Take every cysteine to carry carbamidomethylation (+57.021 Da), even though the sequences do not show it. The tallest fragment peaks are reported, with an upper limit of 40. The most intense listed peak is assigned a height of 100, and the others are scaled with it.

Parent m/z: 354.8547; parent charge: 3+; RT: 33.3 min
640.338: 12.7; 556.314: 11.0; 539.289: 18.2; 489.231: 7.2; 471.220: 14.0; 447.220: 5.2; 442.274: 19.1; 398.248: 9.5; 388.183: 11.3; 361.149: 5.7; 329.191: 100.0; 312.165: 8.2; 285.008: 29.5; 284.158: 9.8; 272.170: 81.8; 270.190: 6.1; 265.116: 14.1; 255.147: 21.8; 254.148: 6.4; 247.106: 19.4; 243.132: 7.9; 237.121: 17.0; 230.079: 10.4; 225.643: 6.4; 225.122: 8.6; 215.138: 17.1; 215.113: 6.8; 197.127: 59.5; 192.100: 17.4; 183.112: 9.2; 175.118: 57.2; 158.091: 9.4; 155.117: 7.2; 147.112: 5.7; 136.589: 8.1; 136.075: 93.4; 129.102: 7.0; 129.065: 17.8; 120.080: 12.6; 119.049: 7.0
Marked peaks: 175.118 y1+; 272.170 y2+; 136.589 y2++; 329.191 y3+; 442.274 y4+; 556.314 y5+; 243.132 b2+; 158.091 y1-NH3+; 255.147 y2-NH3+; 312.165 y3-NH3+; 539.289 y5-NH3+; 640.338 y6-NH3+; 225.122 b2-H2O+; 388.183 b3-H2O+; 489.231 b4-H2O+; 215.138 a2+; 237.121 YT-CO internal; 247.106 YT-H2O internal; 265.116 YT internal; 136.075 immonium Y
Candidate: EIYTNLGPR, 0.99
PTMs: none
Chemical formula: C47H75N13O15
Intensity explained: 68%
Bond coverage: 6 of 8
Measured neutral mass: 1061.542 Da

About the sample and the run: This sample is of Homo sapiens origin. Enzyme used for proteolysis: trypsin. Fragmentation | HCD.